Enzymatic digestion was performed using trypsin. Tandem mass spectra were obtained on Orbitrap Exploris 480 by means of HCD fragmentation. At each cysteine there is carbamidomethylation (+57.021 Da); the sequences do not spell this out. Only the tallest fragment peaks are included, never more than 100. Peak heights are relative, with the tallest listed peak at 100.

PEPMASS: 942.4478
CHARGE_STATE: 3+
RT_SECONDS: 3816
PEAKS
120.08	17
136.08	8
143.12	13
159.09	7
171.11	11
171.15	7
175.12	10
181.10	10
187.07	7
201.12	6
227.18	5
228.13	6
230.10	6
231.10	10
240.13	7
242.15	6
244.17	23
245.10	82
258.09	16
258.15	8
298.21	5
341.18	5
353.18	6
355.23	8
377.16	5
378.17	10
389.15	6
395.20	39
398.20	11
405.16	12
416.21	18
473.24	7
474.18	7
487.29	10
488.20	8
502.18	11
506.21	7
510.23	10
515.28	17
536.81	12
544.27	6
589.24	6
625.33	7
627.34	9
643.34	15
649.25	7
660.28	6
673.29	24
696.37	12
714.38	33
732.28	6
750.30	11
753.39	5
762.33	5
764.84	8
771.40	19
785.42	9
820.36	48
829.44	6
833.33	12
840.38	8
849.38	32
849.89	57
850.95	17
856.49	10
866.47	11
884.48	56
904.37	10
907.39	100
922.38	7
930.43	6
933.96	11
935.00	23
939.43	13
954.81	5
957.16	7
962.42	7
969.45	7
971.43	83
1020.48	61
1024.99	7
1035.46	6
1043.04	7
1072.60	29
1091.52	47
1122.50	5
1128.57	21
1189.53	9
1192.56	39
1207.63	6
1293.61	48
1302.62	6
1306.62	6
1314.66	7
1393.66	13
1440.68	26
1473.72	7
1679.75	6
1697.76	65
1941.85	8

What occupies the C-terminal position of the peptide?
Arginine, written R.

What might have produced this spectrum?
AVSTGVQAGIPM(+15.99)PCFTTALSFYDGYR - 0.99

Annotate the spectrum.
120.08 imm(F), 136.08 imm(Y), 143.12 a2, 171.11 b2, 175.12 y1, 201.12 internal LS, 228.13 internal VQ, 230.10 internal PC-CO, 240.13 b3-H2O, 242.15 internal AGI, 245.10 internal PM(+15.99), 258.09 internal PC, 258.15 b3, 341.18 b4-H2O, 395.20 y3, 398.20 b5-H2O, 405.16 internal PCF, 416.21 b5, 487.29 a6, 502.18 internal PM(+15.99)PC, 506.21 internal PCFT, 510.23 y4, 515.28 b6, 625.33 b7-H2O, 643.34 b7, 649.25 internal PM(+15.99)PCF, 673.29 y5, 696.37 b8-H2O, 714.38 b8, 750.30 internal PM(+15.99)PCFT, 753.39 b9-H2O, 771.40 b9, 820.36 y6, 840.38 y14-H2O²⁺, 849.38 y14²⁺, 849.89 y14²⁺ 13C, 856.49 a10, 866.47 b10-H2O, 884.48 b10, 907.39 y7, 939.43 y16-CH4SO²⁺, 962.42 y16-H2O²⁺, 971.43 y16²⁺, 1020.48 y8, 1091.52 y9, 1128.57 b12, 1192.56 y10, 1293.61 y11, 1440.68 y12, 1679.75 y14-H2O, 1697.76 y14, 1941.85 y16
Likely co-fragmented peptide: ILAIGLINEALDEGDAQK [z=2] - 227.18 b2, 298.21 b3, 762.33 y7, 1189.53 y11, 1302.62 y12